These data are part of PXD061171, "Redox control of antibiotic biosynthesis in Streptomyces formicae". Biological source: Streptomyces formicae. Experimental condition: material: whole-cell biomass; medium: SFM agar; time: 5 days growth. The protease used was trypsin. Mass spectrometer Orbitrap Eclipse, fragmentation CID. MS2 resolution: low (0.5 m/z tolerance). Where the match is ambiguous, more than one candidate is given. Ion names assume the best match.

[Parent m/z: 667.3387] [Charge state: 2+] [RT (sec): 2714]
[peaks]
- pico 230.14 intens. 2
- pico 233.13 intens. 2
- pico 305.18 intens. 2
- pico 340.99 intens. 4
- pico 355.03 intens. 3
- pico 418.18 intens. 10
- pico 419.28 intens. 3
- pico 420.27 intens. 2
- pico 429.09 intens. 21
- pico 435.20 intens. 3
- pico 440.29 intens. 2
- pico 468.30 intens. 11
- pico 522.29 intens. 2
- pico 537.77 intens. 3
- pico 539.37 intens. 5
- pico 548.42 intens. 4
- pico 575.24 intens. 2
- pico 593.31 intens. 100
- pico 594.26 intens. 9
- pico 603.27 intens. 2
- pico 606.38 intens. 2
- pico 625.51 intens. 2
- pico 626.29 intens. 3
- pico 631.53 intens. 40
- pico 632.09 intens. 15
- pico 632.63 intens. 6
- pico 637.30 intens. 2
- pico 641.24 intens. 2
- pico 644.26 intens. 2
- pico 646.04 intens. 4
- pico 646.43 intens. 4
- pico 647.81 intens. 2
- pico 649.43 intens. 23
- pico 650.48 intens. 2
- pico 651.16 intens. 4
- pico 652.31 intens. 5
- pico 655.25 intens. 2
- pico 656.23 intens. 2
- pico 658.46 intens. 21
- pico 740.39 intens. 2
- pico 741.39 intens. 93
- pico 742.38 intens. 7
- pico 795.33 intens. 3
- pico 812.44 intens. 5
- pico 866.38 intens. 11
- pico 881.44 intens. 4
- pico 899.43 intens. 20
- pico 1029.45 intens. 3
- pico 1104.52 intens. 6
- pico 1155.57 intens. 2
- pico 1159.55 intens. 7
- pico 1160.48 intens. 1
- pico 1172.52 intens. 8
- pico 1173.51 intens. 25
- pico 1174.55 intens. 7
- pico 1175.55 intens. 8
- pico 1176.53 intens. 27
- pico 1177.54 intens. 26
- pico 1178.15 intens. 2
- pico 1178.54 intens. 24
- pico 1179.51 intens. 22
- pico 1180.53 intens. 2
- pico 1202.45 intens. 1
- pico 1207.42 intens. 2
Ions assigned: {"435.20": "y3 +PYR", "522.29": "y4 +S", "593.31": "y5 +A", "795.33": "y7 +SD", "866.38": "y8 +A", "468.30": "b1 +[TMTpro]-Y", "539.37": "b2 +A", "626.29": "b3 +S", "741.39": "b4 +D", "812.44": "b5 +A", "899.43": "b6 +S", "1159.55": "b8 +PY", "418.18": "y3-NH3", "575.24": "y5-H2O", "881.44": "b6-H2O", "440.29": "a1", "658.46": "precursor-H2O++", "419.28": "y3-NH3 isotope", "594.26": "y5 isotope", "742.38": "b4 isotope", "1160.48": "b8 isotope"}
Peptide candidates:
- [TMTpro]-YASDASPYR [near certain]
Modifications: a TMTpro tag on the N-terminus | Molecular formula: C53[13C]7H89N13[15N]2O19 | Theoretical neutral mass: 1332.6635 Da | Precursor error: -0.5 ppm | Intensity explained: 49% | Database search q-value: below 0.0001 | Protein's organism: Streptomyces formicae | Precursor neutral mass: 1332.663 Da | Order not fixed by the main ion series: P7-Y8